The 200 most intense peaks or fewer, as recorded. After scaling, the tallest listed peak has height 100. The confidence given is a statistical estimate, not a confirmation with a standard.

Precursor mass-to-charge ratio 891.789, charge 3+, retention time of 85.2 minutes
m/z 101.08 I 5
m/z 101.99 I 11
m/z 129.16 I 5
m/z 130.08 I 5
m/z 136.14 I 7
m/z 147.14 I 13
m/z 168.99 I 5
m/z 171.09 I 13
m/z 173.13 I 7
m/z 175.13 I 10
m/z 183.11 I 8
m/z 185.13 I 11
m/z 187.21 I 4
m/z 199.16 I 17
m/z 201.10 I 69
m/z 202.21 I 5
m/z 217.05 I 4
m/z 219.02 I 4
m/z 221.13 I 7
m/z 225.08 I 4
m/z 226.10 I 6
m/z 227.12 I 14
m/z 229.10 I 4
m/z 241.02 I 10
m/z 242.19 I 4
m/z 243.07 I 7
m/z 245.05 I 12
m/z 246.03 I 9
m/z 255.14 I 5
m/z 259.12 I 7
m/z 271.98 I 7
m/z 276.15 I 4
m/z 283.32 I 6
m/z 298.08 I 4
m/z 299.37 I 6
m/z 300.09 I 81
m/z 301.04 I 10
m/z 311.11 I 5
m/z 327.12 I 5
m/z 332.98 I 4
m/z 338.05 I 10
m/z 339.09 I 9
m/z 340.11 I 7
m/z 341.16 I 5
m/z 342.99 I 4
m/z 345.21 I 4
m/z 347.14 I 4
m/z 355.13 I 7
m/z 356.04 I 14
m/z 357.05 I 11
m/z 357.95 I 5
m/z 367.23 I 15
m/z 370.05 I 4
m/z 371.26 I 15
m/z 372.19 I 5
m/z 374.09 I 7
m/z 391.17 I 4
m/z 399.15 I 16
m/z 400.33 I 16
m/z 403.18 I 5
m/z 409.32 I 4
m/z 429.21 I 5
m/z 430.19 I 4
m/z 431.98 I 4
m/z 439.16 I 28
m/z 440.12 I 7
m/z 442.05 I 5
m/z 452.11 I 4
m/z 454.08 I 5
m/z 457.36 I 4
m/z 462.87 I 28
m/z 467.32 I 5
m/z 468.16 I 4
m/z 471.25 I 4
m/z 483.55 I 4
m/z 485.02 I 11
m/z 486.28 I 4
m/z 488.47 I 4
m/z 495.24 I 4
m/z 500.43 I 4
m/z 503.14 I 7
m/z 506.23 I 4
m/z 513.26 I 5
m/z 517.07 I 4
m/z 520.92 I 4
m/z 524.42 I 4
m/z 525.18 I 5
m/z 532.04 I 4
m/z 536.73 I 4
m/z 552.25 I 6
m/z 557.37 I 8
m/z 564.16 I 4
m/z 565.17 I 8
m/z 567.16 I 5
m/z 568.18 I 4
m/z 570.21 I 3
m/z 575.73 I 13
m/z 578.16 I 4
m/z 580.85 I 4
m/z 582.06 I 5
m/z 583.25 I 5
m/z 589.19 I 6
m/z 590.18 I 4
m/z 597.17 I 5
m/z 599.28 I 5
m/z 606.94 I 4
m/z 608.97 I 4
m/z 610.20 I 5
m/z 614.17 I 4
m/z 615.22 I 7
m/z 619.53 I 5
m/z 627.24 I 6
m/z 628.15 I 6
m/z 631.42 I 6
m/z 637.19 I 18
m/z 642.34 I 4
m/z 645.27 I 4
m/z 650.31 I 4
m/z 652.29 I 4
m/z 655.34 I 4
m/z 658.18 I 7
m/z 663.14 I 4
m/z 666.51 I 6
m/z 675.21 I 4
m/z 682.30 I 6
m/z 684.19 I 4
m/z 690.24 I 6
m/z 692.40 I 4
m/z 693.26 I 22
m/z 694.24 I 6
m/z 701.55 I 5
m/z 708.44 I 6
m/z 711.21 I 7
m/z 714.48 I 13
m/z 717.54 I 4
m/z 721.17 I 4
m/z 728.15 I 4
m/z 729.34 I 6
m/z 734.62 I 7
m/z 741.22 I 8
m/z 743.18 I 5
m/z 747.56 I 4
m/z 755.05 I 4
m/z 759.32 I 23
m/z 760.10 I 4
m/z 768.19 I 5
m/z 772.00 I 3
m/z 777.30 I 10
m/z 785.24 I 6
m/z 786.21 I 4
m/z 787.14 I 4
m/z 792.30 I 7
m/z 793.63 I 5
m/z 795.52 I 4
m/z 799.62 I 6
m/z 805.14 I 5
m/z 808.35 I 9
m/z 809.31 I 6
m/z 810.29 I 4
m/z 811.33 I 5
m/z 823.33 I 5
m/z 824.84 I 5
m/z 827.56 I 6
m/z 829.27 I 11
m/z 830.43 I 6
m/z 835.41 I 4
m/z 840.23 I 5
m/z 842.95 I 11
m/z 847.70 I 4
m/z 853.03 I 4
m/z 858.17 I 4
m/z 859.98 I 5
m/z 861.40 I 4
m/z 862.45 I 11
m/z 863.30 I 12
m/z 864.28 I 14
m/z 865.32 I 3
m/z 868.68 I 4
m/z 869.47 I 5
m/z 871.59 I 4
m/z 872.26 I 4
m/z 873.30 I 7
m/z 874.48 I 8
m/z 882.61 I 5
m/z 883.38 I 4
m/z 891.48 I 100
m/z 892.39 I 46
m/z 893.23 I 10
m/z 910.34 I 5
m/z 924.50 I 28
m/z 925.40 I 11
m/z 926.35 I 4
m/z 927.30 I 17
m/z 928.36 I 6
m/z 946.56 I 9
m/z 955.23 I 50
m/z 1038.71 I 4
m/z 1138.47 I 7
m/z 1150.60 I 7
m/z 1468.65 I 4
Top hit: AEVVPTPAPQTDAMDPEPLSQVPKR
How sure: 0.99
Modifications: none; Bonds covered: 12 of 24; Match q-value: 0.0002; Protein: 28S rRNA (cytosine-C(5))-methyltransferase (Nsun5, Q8K4F6); Residues: 425-449; Organism: Mus musculus; Precursor neutral mass: 2672.345 Da; Stretches of unproven order: A1-E2, P5-T6, P7-A8, Q10-D12, A13-D15, P16-E17, S20-K24
Fragment ions:
ion	m/z
a2	173.13
y1	175.13
b2-18	183.11
b2	201.10
b3	300.09
b4	399.15
y8(2+)	462.87
y17(3+)	637.19
y19(3+)	693.26
y6	714.48
y13(2+)	734.62
y21(3+)	759.32
y7	827.56
b9	862.45
y8	924.50
y8 iso1	925.40
y17(2+)	955.23
y10	1150.60

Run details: Origin (species): Mus musculus. Conditions of this sample: material: foetal testis; time: embryonic day 16.5; genotype: wild type; treatment: benzonase; extract: anti-HA immunoprecipitation. Proteolysis was carried out with trypsin. Instrument used: Orbitrap Fusion Lumos. Fragmentation used: HCD. Fragment m/z values are accurate only to about 0.5.